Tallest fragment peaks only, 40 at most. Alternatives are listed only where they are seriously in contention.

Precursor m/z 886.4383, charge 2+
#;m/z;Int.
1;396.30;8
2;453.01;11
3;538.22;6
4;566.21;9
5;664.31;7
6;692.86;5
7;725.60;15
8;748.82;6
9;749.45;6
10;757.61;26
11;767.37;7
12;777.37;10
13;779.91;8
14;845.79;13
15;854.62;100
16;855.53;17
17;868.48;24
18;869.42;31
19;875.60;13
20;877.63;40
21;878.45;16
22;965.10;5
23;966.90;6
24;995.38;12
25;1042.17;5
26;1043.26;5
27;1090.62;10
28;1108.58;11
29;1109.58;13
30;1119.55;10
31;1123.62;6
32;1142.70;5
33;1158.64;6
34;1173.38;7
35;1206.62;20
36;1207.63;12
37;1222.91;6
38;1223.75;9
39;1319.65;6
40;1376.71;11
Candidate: [-17.0265]-QFHGLSNDILM[+15.9949]QLEK
Estimated confidence: firm, 99%
Modifications: cyclisation to pyroglutamate on the N-terminus and oxidation on M11
Elemental formula: C78H122N20O25S
Calculated mass: 1770.8611 Da
Precursor mass error: +0.6 ppm
Share of listed intensity explained: 38%
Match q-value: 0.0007
Precursor neutral mass: 1770.862 Da
Peak labels: 664.31 y5, 777.37 y6, 1119.55 y9, 1206.62 y10, 1319.65 y11, 1376.71 y12, 757.61 y13++, 396.30 b3, 566.21 b5, 767.37 b7, 995.38 b9, 1108.58 b10, 1090.62 b10-H2O, 538.22 a5, 877.63 prec-H2O++, 1207.63 y10 13C

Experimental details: Species: Arabidopsis thaliana. Proteins were digested with trypsin. Analysis was carried out on LTQ Orbitrap Velos. The fragment scans are low resolution (about ±0.5 m/z).